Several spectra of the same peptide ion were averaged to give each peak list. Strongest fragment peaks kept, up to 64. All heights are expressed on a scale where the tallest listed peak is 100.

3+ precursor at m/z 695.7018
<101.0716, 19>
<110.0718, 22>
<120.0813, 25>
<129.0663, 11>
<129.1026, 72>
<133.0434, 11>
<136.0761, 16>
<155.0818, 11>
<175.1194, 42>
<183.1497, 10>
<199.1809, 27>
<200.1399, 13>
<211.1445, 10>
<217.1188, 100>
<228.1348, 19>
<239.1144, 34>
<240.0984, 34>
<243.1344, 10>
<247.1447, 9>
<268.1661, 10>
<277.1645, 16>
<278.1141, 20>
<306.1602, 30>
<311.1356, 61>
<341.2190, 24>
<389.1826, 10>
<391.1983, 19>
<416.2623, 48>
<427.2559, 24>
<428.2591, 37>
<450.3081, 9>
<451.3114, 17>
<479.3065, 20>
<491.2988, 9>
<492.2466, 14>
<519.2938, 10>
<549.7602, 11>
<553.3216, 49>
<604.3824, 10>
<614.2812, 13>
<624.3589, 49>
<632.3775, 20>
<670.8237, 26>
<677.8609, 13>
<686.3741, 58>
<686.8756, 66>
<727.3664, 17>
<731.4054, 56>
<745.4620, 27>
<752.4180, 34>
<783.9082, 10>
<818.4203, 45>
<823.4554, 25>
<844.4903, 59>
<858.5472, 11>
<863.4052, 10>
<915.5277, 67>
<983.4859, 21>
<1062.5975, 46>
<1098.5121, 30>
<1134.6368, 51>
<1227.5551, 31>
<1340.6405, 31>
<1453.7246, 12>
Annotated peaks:
mz,ion
175.1194,y1 +R
416.2623,y4 +GAI
553.3216,y5 +H
277.1645,y5^2+
624.3589,y6 +A
752.4180,y7 +Q
823.4554,y8 +A
983.4859,y9 +C(+57.02)
492.2466,y9^2+
1098.5121,y10 +D
549.7602,y10^2+
1227.5551,y11 +E
614.2812,y11^2+
1340.6405,y12 +L
670.8237,y12^2+
1453.7246,y13 +I
727.3664,y13^2+
783.9082,y14^2+ +L
519.2938,b4
632.3775,b5 +L
745.4620,b6 +I
858.5472,b7 +L
389.1826,b3-NH3
491.2988,a4
604.3824,a5
341.2190,internal NLL
391.1983,internal YNL
101.0716,imm Q
110.0718,imm H
133.0434,imm C(cam)
136.0761,imm Y
Best candidate: KYNLLILEDC(+57.02)AQAHGAIR
Probability correct: 0.99
Molecular formula: C91H149N27O27S
Calculated mass: 2084.0837 Da
Explained intensity: 39%
Cleavages seen: 12 of 17

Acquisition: The biological source of the sample is Escherichia coli. The method of fragmentation was HCD.